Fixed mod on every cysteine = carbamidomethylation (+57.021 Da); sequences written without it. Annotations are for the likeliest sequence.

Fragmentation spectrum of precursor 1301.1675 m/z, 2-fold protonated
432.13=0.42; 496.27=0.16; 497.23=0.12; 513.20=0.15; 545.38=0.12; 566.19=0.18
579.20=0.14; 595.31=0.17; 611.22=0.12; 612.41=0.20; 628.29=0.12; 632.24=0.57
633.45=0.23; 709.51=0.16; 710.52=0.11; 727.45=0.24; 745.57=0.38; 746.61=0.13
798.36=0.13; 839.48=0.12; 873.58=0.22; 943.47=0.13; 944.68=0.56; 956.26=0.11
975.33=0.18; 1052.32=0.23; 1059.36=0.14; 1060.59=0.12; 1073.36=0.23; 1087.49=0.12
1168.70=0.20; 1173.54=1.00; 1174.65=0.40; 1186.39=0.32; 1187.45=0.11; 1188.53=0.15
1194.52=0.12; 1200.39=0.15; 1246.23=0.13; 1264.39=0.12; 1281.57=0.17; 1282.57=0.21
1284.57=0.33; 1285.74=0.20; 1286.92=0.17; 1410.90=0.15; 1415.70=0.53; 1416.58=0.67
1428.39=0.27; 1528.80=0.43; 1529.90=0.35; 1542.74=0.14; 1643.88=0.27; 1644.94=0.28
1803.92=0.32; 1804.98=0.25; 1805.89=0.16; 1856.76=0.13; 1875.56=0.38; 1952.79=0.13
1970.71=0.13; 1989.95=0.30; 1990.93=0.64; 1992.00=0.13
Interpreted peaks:
mz,ion
1173.54,y11
632.24,y6
944.68,y9
1415.70,y13
1528.80,y14
432.13,y4
1174.65,y11 iso1
745.57,y7
1529.90,y14 iso1
1803.92,y16
1186.39,b11
1989.95,y18
1644.94,y15 iso1
1428.39,b13
1643.88,y15
1804.98,y16 iso1
727.45,b7 or y7-H2O
1073.36,b10
873.58,y8
1282.57,b12-NH3
612.41,b6
1281.57,b12-H2O
595.31,b6-NH3
496.27,b5-NH3
513.20,b5
1542.74,b14
1059.36,y10
1856.76,b17
1952.79,b18-NH3
746.61,y7 iso1
798.36,b8
545.38,y5
1194.52,y22²⁺
1187.45,b11 iso1
Possible identities:
1. VNGELVDACDLIENDAQLSIITAK: firm, 99%
Modified residues: only the fixed ones; Backbone bonds with an ion: 15 of 23; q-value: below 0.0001; Taxon: Escherichia coli; Measured neutral mass: 2600.320 Da; Residues the ladder does not order: V1-N2, G3-L5, D7-A8, I12-E13, I21-K24

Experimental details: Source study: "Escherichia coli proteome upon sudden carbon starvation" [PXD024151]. The sample under study is from Escherichia coli. Experimental condition: material: cells. Digestion enzyme: trypsin. MS/MS on LTQ Orbitrap Elite, fragmentation by CID. The fragment scans are low resolution (about ±0.5 m/z).